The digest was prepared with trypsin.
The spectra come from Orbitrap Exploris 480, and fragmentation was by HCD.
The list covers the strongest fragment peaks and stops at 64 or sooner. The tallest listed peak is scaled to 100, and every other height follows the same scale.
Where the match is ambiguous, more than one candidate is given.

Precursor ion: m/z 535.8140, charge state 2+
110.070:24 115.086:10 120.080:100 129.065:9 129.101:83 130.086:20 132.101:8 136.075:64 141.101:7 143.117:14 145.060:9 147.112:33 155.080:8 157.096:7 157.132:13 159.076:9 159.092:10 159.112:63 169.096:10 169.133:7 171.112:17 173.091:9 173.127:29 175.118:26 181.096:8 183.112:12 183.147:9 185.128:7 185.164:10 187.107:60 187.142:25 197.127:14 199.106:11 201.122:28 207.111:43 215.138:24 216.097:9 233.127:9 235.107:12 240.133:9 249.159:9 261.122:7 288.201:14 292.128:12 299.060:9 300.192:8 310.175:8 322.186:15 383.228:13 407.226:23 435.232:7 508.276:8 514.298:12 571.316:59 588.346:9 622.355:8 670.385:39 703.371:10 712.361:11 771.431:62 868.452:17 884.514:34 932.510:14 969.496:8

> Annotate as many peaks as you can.
159.11 [a_2], 169.10 [b_2-H2O], 175.12 [y_1], 187.11 [b_2], 288.20 [y_2], 300.19 [b_3], 383.23 [b_4-H2O], 514.30 [y_4], 571.32 [y_5], 670.39 [y_6], 771.43 [y_7], 884.51 [y_8]

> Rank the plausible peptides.
#1 SVITVGPELR	0.99

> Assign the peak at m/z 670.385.
m/z: 670.385 | Ion: y_6 | Description: the last 6 residues (VGPELR), charge 1+

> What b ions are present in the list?
b2 and b3.

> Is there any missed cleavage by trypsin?
No, none.

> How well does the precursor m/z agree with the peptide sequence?
The error is +0.3 ppm, given a calculated m/z of 535.8139.